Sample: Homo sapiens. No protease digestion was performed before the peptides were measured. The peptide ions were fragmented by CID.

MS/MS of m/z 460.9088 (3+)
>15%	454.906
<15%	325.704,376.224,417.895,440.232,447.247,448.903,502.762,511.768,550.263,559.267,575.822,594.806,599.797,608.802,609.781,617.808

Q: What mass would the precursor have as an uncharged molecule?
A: Take the m/z, subtract 1.00728, multiply what remains by 3, and you get 1379.705 Da.

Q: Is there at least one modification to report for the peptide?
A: No, none to report.

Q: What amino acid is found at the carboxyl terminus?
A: Lysine (K)

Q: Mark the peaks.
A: 325.704 y5^2, 447.247 y7^2, 511.768 y8^2, 575.822 y9^2, 417.895 y10^3, 617.808 b10^2, 502.762 y8-H2O^2, 559.267 b9-H2O^2, 608.802 b10-H2O^2, 454.906 parent-H2O^3

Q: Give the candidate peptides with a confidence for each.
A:
  ETKENERFTVK (very strong)